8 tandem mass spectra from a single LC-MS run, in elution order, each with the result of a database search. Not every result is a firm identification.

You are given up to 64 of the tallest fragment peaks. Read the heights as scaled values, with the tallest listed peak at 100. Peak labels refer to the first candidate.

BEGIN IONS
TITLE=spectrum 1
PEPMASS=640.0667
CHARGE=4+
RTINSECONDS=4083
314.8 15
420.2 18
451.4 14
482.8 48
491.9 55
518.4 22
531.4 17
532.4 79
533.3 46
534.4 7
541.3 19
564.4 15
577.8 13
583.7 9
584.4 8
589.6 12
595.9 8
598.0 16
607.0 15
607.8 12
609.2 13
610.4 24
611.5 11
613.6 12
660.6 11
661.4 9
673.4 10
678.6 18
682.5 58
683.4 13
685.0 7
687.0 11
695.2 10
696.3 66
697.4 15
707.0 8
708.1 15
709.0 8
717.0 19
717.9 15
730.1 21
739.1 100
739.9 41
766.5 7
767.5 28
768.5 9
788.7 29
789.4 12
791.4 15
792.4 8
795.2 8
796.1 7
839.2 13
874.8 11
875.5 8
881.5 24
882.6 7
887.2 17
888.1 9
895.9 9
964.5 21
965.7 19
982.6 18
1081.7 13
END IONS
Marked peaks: nothing assigned
Likeliest peptide: unassigned

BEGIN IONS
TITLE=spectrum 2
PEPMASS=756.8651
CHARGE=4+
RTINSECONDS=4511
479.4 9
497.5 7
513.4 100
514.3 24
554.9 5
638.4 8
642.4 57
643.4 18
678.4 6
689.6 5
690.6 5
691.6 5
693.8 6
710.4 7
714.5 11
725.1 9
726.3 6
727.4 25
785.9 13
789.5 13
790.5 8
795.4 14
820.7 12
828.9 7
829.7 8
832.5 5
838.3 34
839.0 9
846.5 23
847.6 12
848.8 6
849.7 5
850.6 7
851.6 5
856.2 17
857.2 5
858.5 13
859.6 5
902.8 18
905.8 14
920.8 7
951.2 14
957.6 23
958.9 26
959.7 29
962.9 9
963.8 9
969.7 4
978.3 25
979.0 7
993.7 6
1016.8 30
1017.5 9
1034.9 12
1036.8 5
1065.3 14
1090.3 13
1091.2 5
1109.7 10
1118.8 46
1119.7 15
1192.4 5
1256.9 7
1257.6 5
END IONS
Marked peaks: nothing assigned
Likeliest peptide: no confident match

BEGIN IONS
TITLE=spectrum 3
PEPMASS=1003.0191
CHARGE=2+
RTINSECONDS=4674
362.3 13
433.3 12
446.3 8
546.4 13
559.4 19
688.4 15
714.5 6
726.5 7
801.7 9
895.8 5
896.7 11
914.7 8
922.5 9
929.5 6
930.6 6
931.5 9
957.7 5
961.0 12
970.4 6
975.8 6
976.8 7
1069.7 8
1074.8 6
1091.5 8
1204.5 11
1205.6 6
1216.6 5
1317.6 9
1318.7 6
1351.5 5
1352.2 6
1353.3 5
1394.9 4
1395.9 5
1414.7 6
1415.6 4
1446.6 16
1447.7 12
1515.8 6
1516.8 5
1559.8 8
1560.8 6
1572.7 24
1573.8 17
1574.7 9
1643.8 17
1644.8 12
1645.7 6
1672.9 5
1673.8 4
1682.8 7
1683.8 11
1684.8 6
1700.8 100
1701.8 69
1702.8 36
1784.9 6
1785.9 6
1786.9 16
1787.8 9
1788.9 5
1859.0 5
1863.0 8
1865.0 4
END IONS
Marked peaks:
mz,ion
362.3,b1
433.3,b2
446.3,y4
559.4,y5
688.4,b5 or y6
801.7,y7
914.7,y8
931.5,b7
1091.5,b8
1204.5,b9
1205.6,b9 iso1
1317.6,b10 or y11
1414.7,y12
1415.6,y12 iso1
1446.6,b11
1447.7,b11 iso1
1515.8,y13
1516.8,y13 iso1
1559.8,b12
1560.8,b12 iso1
1572.7,y14
1573.8,y14 iso1
1643.8,y15
1644.8,y15 iso1
1672.9,b13
1673.8,b13 iso1
Likeliest peptide: (itraq8)-GAGTD(-h2o)ENC(cam)LIEILASR, 35%; or (itraq8)-GAGT(-h2o)DENC(cam)LIEILASR, 35%; or (itraq8)-GAGTDE(-h2o)NC(cam)LIEILASR, 15%
Localization is not certain.

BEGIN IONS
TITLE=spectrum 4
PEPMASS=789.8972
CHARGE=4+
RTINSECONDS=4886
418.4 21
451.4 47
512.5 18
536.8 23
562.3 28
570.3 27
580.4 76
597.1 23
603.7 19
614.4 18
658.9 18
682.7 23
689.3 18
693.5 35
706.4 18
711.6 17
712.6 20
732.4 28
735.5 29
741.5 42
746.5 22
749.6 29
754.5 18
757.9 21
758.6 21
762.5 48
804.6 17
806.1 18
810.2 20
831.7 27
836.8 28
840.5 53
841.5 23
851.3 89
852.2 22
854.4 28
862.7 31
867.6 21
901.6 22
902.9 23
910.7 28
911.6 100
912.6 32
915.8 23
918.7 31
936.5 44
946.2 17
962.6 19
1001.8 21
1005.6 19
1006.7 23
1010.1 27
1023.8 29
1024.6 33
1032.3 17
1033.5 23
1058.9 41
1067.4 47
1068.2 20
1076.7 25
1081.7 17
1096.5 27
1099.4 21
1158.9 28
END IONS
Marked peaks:
mz,ion
418.4,b1
451.4,y1
512.5,y7(2+)
580.4,y2
693.5,y3
741.5,b3
762.5,y4
840.5,b4
841.5,b4 iso1
901.6,b12-18(2+)
910.7,b12(2+)
911.6,b5
912.6,b5 iso1
946.2,b13(2+)
1005.6,y7-18
1006.7,b6-18 or y7-17
1024.6,b6
1032.3,b15(2+)
1067.4,y17(2+)
Likeliest peptide: (itraq8)-LC(cam)YVALDFEQEM(ox)ATAASSSS(-h2o)LEK(itraq8), 45%; or (itraq8)-LC(cam)YVALDFEQEM(ox)ATAASS(-h2o)SSLEK(itraq8), 25%; or (itraq8)-LC(cam)YVALDFEQEM(ox)ATAASSS(-h2o)SLEK(itraq8), 5%; or (itraq8)-LC(cam)YVALDFEQEM(ox)ATAAS(-h2o)SSSLEK(itraq8), 5%
Localization is not certain.

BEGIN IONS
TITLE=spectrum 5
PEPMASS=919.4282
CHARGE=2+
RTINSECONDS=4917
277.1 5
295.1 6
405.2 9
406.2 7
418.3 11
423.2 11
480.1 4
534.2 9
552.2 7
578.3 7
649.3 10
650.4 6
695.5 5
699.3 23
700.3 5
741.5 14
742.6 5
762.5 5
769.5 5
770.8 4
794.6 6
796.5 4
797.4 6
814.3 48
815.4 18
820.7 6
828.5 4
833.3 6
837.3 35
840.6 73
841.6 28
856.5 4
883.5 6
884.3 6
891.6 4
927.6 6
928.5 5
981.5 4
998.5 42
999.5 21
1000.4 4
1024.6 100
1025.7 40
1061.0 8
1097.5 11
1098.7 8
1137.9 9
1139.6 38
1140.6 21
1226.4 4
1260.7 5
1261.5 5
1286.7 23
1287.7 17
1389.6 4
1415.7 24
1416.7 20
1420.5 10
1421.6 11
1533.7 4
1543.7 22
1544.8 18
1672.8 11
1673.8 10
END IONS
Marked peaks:
mz,ion
277.1,y2-18
295.1,y2
405.2,y3-18
418.3,b1
423.2,y3
534.2,y4-18
552.2,y4
578.3,b2
699.3,y5
700.3,y5 iso1
741.5,b3
742.6,b3 iso1
796.5,y6-18
797.4,y6-17
814.3,y6
815.4,y6 iso1
840.6,b4
841.6,b4 iso1
883.5,a5
927.6,y7
928.5,y7 iso1
981.5,y8-17
998.5,y8
999.5,y8 iso1
1024.6,b6
1025.7,b6 iso1
1097.5,y9
1098.7,y9 iso1
1139.6,b7
1140.6,b7 iso1
1260.7,y10
1261.5,y10 iso1
1286.7,b8
1287.7,b8 iso1
1415.7,b9
1416.7,b9 iso1
1420.5,y11
1421.6,y11 iso1
1543.7,b10
1544.8,b10 iso1
1672.8,b11
1673.8,b11 iso1
Likeliest peptide: (itraq8)-LC(cam)YVALDFEQEM(ox), 90%
Elemental formula: C74[13C]7H124N17[15N]O26S2 | Bonds covered: 11 of 11 | Cleavage: one end was not made by the enzyme

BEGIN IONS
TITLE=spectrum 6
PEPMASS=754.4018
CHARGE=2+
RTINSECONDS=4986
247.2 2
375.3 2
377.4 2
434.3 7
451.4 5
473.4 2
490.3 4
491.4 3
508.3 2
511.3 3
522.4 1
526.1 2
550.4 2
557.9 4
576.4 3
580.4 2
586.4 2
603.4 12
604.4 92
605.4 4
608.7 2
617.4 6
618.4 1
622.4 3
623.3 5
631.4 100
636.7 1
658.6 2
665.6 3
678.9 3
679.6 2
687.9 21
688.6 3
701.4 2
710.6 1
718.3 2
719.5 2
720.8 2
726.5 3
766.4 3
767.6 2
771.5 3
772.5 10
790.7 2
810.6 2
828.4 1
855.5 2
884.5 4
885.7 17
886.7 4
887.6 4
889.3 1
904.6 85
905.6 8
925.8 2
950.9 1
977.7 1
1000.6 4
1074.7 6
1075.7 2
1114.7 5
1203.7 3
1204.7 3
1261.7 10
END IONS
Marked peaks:
mz,ion
247.2,y2
434.3,b1
473.4,b2-18
490.3,y4-18
508.3,y4
576.4,a3
586.4,b3-18
604.4,b3
623.3,y5
772.5,b5
885.7,b6
886.7,b6 iso1
887.6,y8-17
904.6,y8
905.6,y8 iso1
1074.7,y10
1075.7,y10 iso1
1114.7,b8
1261.7,b9
Likeliest peptide: (itraq8)-EGIPALDNFLD, 99%
Elemental formula: C61[13C]7H106N15[15N]O22 | Bonds covered: 7 of 10 | Cleavage: one end was not made by the enzyme

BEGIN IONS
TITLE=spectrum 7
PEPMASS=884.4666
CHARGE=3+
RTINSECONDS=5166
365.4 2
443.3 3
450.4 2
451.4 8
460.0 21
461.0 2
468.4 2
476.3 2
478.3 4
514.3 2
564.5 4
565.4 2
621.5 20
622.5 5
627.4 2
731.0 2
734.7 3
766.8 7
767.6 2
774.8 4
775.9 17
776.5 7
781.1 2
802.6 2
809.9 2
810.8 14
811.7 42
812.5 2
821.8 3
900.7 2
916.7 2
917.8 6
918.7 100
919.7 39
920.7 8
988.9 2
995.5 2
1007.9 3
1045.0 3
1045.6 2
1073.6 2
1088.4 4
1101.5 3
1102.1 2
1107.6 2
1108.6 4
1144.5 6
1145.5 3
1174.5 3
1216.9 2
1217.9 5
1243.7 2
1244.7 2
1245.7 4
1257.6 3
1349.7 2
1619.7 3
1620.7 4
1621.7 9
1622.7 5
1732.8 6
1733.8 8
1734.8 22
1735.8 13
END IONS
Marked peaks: nothing assigned
Likeliest peptide: unidentified

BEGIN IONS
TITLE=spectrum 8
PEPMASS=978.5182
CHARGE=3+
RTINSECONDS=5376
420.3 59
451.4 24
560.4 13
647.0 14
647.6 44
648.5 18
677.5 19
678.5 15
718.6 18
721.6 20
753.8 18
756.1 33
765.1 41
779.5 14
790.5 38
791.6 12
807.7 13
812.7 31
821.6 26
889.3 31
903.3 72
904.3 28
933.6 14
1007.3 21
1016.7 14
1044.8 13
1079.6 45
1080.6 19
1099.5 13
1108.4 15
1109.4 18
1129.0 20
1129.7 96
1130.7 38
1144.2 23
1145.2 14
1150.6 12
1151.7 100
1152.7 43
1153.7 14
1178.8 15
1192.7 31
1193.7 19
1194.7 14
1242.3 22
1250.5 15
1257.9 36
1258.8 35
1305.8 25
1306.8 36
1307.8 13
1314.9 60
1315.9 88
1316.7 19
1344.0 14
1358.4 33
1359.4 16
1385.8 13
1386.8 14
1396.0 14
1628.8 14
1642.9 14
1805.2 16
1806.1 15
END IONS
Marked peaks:
mz,ion
420.3,b1
451.4,y1
560.4,b3-18
647.6,y3
648.5,y3 iso1
677.5,b4
718.6,y4
753.8,b11(2+)
790.5,b5
791.6,b5 iso1
1007.3,b15-18(2+)
1044.8,b16(2+)
1079.6,b7
1080.6,b7 iso1
1129.0,y17(2+)
1144.2,b18(2+)
1151.7,y8
1152.7,y8 iso1
1178.8,y18(2+)
1192.7,b8 or b19(2+)
1242.3,b20(2+)
1257.9,y20(2+)
1305.8,b9
1314.9,y9
1628.8,y12
Likeliest peptide: (itraq8)-DGTVLC(cam)ELINSLYPEGQAPVK(itraq8) plus a sodium ion in place of a proton (+21.982 Da), site not determined, 90%

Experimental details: The sample was sourced from Rattus rattus. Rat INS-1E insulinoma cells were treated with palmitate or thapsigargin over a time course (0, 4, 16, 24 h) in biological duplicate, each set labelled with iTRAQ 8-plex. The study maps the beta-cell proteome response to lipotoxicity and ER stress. The proteins underwent trypsin digestion. Note that the data were acquired on LTQ Orbitrap Velos with CID fragmentation. MS2 resolution: low (0.5 m/z tolerance).